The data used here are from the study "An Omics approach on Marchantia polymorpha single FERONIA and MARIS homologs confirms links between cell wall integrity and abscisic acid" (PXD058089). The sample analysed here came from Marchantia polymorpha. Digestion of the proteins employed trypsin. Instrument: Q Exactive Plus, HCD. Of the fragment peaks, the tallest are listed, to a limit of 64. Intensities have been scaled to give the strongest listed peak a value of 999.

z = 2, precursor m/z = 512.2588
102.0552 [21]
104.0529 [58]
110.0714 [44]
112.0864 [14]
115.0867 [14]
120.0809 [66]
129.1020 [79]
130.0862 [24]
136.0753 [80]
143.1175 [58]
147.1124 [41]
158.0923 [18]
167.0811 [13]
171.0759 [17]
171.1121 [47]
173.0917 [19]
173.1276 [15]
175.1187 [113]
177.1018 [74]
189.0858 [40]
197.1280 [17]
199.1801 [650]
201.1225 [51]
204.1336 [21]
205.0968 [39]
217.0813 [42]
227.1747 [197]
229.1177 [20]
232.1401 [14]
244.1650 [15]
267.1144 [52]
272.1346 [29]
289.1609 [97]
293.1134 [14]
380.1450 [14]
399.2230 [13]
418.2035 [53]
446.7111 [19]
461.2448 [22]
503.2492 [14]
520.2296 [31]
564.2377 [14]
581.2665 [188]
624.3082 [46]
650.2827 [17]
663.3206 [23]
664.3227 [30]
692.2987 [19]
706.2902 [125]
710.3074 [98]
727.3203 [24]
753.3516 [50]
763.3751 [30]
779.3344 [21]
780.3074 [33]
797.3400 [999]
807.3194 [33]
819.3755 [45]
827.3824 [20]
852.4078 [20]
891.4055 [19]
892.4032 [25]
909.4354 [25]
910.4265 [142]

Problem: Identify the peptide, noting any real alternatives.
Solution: LLSEYENR - near certain

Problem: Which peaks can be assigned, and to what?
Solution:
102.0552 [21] imm(E)
104.0529 [58] unknown
110.0714 [44] unknown
112.0864 [14] imm(R-NH3)
115.0867 [14] unknown
120.0809 [66] unknown
129.1020 [79] unknown
130.0862 [24] unknown
136.0753 [80] imm(Y)
143.1175 [58] unknown
147.1124 [41] unknown
158.0923 [18] y1-NH3
167.0811 [13] unknown
171.0759 [17] unknown
171.1121 [47] unknown
173.0917 [19] unknown
173.1276 [15] int. LS-CO
175.1187 [113] y1
177.1018 [74] unknown
189.0858 [40] int. SE-CO
197.1280 [17] unknown
199.1801 [650] a2
201.1225 [51] int. LS
204.1336 [21] unknown
205.0968 [39] unknown
217.0813 [42] int. SE
227.1747 [197] b2
229.1177 [20] unknown
232.1401 [14] unknown
244.1650 [15] unknown
267.1144 [52] unknown
272.1346 [29] y2-NH3
289.1609 [97] y2
293.1134 [14] int. EY
380.1450 [14] int. SEY
399.2230 [13] unknown
418.2035 [53] y3
446.7111 [19] y7-H2O^2
461.2448 [22] unknown
503.2492 [14] precursor-H2O^2
520.2296 [31] unknown
564.2377 [14] y4-NH3
581.2665 [188] y4
624.3082 [46] unknown
650.2827 [17] unknown
663.3206 [23] unknown
664.3227 [30] unknown
692.2987 [19] y5-H2O
706.2902 [125] unknown
710.3074 [98] y5
727.3203 [24] unknown
753.3516 [50] unknown
763.3751 [30] unknown
779.3344 [21] y6-H2O
780.3074 [33] y6-NH3
797.3400 [999] y6
807.3194 [33] unknown
819.3755 [45] unknown
827.3824 [20] unknown
852.4078 [20] unknown
891.4055 [19] unknown
892.4032 [25] unknown
909.4354 [25] unknown
910.4265 [142] y7

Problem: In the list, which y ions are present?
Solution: y1, y2, y3, y4, y5, y6 and y7.

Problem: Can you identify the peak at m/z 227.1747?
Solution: The peak at m/z 227.1747 comes from b2, that is, the first 2 residues (LL), charge 1+.

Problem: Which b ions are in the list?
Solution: b2.